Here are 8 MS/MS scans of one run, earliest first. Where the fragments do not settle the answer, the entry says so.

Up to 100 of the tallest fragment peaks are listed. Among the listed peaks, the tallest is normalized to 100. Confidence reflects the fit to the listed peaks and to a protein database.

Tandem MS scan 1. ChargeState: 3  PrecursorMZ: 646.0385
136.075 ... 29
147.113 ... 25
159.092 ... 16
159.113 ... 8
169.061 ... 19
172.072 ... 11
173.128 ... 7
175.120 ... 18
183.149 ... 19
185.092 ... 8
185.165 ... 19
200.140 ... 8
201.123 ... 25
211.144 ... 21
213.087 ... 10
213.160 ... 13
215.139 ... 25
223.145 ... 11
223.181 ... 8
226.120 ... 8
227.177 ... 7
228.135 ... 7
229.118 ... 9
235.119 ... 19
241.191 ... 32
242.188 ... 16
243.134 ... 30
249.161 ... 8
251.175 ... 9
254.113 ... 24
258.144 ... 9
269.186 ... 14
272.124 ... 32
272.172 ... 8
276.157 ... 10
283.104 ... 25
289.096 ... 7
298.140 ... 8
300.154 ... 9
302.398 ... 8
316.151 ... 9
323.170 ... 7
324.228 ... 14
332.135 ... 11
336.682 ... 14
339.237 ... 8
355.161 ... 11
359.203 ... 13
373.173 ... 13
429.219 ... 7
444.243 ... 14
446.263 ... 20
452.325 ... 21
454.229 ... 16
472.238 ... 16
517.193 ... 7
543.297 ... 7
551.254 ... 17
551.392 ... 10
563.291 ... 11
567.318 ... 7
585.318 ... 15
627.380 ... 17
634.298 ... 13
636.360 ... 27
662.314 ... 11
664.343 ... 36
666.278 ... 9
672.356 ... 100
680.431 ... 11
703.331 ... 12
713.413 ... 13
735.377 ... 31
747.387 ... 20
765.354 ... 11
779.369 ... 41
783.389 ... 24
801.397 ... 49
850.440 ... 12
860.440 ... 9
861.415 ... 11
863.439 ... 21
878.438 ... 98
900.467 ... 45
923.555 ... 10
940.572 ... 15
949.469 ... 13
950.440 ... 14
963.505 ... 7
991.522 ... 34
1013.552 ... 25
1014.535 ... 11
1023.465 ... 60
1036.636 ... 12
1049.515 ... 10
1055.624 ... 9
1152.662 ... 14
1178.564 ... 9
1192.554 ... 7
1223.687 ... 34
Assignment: [Formyl]-KDTVIKPLLVEPEGLEK
Certainty: possible
Other candidates: K[Formyl]DTVIKPLLVEPEGLEK, unlikely
The fragments leave the site open.
Measured neutral mass: 1935.094 Da
Labelled peaks (best match):
147.113,y1
276.157,y2
446.263,y4
672.356,y6
336.682,y6++
801.397,y7
900.467,y8
1013.552,y9
1223.687,y11
272.124,b2
373.173,b3
472.238,b4
585.318,b5
713.413,b6
923.555,b8
1036.636,b9
258.144,y2-H2O
783.389,y7-H2O
254.113,b2-H2O
355.161,b3-H2O
454.229,b4-H2O
567.318,b5-H2O
444.243,a4
298.140,int DTV-H2O
300.154,int EGL
316.151,int DTV
324.228,int PLL
339.237,int IKP
452.325,int IKPL

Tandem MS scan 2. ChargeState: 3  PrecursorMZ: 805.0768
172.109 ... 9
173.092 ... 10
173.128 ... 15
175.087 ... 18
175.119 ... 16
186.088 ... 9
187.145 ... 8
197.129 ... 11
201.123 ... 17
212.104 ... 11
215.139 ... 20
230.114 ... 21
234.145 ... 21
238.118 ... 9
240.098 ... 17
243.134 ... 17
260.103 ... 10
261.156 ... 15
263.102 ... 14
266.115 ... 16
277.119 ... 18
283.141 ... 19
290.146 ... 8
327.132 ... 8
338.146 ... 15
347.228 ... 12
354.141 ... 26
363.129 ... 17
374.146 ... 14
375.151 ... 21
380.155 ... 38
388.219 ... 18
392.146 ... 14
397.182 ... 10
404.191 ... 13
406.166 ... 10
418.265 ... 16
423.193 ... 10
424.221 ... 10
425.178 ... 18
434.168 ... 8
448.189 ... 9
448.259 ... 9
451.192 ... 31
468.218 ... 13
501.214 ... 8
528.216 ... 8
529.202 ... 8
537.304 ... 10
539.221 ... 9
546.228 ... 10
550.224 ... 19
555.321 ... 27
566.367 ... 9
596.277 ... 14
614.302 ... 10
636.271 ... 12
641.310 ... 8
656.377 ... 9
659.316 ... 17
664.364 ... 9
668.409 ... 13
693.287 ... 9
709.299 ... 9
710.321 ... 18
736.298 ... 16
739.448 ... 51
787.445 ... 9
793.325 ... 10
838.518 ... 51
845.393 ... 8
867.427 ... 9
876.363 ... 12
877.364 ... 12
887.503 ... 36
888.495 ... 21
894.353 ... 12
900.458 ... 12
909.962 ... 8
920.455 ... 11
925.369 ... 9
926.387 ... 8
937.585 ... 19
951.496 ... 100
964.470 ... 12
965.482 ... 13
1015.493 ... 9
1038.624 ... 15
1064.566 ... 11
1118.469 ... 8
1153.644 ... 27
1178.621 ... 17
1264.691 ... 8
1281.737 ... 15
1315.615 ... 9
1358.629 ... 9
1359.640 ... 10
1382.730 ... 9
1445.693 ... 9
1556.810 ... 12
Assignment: [Delta:H(2)C(2)]-QQNAQGGFSSTQDTVVALHALSK
Certainty: probable
Calculated mass: 2412.2034 Da; Error: +2.2 ppm; Measured neutral mass: 2412.209 Da; Order taken from the database: Q1-Q2, S9-T11, S22-K23
Labelled peaks:
234.145,y2
347.228,y3
418.265,y4
555.321,y5
668.409,y6
739.448,y7
838.518,y8
937.585,y9
1038.624,y10
1153.644,y11
1281.737,y12
1556.810,y15
283.141,b2
397.182,b3
468.218,b4
596.277,b5
710.321,b7
201.123,y4-NH3++
537.304,y5-H2O
1264.691,y12-NH3
900.458,y18-H2O++
266.115,b2-NH3
380.155,b3-NH3
451.192,b4-NH3
636.271,b6-NH3
693.287,b7-NH3

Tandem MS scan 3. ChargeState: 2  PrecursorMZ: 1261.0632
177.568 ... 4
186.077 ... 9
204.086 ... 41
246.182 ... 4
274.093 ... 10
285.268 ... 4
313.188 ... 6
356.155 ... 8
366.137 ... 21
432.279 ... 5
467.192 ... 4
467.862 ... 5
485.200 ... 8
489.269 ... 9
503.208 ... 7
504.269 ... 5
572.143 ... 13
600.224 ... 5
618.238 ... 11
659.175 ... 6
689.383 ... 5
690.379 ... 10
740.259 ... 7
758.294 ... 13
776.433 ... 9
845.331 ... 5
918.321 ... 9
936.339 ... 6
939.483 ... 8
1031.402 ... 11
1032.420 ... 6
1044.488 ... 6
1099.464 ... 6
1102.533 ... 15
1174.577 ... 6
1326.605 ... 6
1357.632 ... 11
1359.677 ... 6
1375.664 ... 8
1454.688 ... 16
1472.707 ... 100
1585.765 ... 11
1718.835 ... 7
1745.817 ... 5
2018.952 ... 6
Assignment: SGAGTEDSAC[Carbamidomethyl]IPW[Oxidation]AYYSTVDQVK
Certainty: likely
Other candidates: SGAGTEDSAC[Carbamidomethyl]IP[Oxidation]WAYYSTVDQVK, unlikely
The fragments leave the site open.
Measured neutral mass: 2520.112 Da
Labelled peaks (best match):
246.182,y2
489.269,y4
689.383,y6
939.483,y8
1102.533,y9
1375.664,y11
1472.707,y12
1585.765,y13
1745.817,y14
2018.952,y17
503.208,b6
618.238,b7
936.339,b10
1357.632,y11-H2O
1454.688,y12-H2O
356.155,b5-H2O
485.200,b6-H2O
600.224,b7-H2O
758.294,b9-H2O
918.321,b10-H2O
1031.402,b11-H2O

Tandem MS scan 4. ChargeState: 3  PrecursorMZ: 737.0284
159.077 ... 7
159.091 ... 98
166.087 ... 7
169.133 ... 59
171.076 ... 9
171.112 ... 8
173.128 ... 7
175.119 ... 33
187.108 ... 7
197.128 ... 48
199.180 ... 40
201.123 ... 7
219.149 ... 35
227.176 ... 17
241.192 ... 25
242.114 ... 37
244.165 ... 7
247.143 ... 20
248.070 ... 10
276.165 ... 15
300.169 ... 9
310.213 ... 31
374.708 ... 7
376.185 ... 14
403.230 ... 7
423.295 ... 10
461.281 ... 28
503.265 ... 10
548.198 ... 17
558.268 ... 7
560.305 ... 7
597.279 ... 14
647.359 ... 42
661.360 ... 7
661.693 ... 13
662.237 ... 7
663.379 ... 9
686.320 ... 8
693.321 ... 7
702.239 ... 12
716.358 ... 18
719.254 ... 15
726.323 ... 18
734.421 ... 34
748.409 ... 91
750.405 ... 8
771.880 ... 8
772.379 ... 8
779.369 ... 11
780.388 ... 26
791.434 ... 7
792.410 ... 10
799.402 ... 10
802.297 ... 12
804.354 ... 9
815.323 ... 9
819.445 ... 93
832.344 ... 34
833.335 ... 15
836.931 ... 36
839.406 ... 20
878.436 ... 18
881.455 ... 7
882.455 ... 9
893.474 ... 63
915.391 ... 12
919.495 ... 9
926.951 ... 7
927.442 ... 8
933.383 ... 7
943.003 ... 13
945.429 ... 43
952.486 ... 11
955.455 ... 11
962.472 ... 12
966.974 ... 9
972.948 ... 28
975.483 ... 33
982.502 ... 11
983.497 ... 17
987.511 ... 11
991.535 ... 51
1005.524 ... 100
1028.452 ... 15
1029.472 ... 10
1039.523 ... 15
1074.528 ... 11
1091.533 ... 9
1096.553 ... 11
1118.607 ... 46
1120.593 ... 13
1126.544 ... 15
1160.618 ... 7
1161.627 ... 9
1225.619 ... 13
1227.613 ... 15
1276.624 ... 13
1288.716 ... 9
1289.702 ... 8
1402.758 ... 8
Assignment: ASTPNGYDNGIIWATWK[Carboxymethyl]TR
Certainty: unlikely
Measured neutral mass: 2208.063 Da
Labelled peaks:
175.119,y1
276.165,y2
560.305,y8++
1289.702,y10
926.951,y15++
975.483,y16++
159.077,b2
966.974,y16-NH3++
242.114,b3-H2O
159.091,immonium W

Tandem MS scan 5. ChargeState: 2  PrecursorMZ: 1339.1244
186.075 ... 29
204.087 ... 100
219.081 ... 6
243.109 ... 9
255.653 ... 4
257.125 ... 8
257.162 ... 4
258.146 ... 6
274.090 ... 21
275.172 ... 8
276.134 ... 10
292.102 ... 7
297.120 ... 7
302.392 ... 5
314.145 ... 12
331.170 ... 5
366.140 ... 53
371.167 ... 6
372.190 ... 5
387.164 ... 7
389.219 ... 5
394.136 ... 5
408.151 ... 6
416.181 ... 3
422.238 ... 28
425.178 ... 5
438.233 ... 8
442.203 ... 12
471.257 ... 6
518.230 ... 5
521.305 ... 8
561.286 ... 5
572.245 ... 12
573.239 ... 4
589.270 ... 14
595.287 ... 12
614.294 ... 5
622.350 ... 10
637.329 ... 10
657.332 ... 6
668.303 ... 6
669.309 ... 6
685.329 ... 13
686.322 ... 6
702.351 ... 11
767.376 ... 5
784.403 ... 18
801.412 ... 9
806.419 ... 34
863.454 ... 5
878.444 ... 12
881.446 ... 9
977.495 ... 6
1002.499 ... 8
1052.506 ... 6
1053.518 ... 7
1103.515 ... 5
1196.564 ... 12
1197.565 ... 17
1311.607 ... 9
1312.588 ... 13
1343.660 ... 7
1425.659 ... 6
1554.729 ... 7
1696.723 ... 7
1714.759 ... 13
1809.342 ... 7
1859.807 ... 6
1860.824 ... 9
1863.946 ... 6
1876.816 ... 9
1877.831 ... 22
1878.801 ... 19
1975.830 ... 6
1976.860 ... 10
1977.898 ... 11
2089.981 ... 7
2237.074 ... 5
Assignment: ANQQFLVYC[Carbamidomethyl]EIDGSGNGW[Oxidation]TVFQK
Certainty: likely
Measured neutral mass: 2676.234 Da
Labelled peaks:
275.172,y2
422.238,y3
521.305,y4
622.350,y5
881.446,y7
1052.506,y9
1196.564,y11
1311.607,y12
1876.816,y16
314.145,b3
442.203,b4
589.270,b5
702.351,b6
801.412,b7
258.146,y2-NH3
806.419,y6-H2O
977.495,y8-H2O
1696.723,y15-NH3
1859.807,y16-NH3
297.120,b3-NH3
425.178,b4-NH3
572.245,b5-NH3
685.329,b6-NH3
784.403,b7-NH3
371.167,int NQQ
389.219,int QFL
518.230,int NQQF
1053.518,y9 13C
1197.565,y11 13C
1860.824,y16-NH3 13C

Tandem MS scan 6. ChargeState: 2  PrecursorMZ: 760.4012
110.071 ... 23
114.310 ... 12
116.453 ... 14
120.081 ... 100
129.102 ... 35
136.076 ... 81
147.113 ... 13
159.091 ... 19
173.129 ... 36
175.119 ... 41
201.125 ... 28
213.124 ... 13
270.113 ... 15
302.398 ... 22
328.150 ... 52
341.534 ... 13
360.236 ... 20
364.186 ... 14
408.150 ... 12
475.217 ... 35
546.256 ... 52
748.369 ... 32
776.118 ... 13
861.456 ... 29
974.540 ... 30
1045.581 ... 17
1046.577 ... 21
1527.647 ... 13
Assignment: [Formyl]-LADFALLC[Carbamidomethyl]LDGKR
Certainty: probable
Calculated mass: 1518.7864 Da; Error: +0.9 ppm; Measured neutral mass: 1518.788 Da; Order taken from the database: L1-A2, C8-D10, G11-K12
Labelled peaks:
175.119,y1
360.236,y3
748.369,y6
861.456,y7
974.540,y8
1045.581,y9
213.124,b2
328.150,b3
475.217,b4
546.256,b5
120.081,immonium F
1046.577,y9 13C

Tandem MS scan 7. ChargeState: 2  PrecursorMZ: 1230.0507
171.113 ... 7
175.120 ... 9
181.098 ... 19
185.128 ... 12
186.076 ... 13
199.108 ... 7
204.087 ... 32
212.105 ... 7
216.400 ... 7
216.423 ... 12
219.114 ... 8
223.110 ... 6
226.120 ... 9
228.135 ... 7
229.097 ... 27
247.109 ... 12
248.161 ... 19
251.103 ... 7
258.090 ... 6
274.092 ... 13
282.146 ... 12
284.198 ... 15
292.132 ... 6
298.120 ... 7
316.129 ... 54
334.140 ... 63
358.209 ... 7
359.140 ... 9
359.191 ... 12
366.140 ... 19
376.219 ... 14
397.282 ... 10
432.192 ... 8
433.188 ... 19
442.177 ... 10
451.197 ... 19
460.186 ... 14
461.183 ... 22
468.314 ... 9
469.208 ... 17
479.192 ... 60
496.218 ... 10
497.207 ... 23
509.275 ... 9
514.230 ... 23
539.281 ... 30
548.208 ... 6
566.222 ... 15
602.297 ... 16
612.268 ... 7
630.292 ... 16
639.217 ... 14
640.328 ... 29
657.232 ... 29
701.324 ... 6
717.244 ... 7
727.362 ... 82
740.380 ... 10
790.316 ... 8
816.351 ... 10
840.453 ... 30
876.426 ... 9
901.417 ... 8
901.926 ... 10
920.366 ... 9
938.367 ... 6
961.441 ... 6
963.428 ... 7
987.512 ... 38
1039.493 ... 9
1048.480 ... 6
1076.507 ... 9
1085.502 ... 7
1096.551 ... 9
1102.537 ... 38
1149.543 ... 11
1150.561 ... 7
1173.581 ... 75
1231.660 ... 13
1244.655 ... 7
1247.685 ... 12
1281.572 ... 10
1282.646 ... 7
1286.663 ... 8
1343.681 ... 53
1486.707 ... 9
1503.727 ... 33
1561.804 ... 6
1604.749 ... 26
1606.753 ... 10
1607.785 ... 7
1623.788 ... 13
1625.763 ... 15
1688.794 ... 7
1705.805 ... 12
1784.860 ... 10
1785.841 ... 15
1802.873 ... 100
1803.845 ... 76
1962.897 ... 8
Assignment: [Acetyl]-FGSYC[Carbamidomethyl]PTTC[Carbamidomethyl]GIADFLSTYQTK
Certainty: probable
Calculated mass: 2458.0821 Da; Error: +1.9 ppm; Measured neutral mass: 2458.087 Da; Order taken from the database: F1-G2, T20-K21
Labelled peaks:
248.161,y2
376.219,y3
539.281,y4
640.328,y5
727.362,y6
840.453,y7
987.512,y8
1102.537,y9
1173.581,y10
1286.663,y11
1343.681,y12
1503.727,y13
1604.749,y14
1705.805,y15
1802.873,y16
901.926,y16++
1962.897,y17
247.109,b2
334.140,b3
497.207,b4
657.232,b5
358.209,y3-H2O
359.191,y3-NH3
1085.502,y9-NH3
1486.707,y13-NH3
1688.794,y15-NH3
1784.860,y16-H2O
1785.841,y16-NH3
229.097,b2-H2O
316.129,b3-H2O
479.192,b4-H2O
639.217,b5-H2O
938.367,b8-H2O
219.114,a2
469.208,a4
171.113,int GI
181.098,int PT-H2O
185.128,int IA
199.108,int PT
223.110,int SY-CO
251.103,int SY
258.090,int C[Carbamidomethyl]P
359.140,int C[Carbamidomethyl]PT
432.192,int TC[Carbamidomethyl]GI
460.186,int C[Carbamidomethyl]PTT
630.292,int PTTC[Carbamidomethyl]GI

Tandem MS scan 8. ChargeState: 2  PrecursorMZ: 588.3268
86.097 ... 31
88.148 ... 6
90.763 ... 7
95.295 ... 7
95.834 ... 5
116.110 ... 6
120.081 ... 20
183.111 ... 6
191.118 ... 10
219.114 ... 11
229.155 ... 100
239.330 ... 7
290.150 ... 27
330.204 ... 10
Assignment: AFALWSAVTPL
Certainty: likely
Measured neutral mass: 1174.639 Da
Labelled peaks:
229.155,y2
330.204,y3
219.114,b2
290.150,b3
191.118,a2
86.097,immonium L/I
120.081,immonium F

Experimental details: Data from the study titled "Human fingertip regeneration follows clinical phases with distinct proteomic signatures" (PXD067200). Organism(s): Homo sapiens. Recorded for this sample: material: wound fluid; clinical group: fingertip amputation wound; treatment: silicone finger cap. Protease for the digest: trypsin. MS instrument: Q Exactive HF.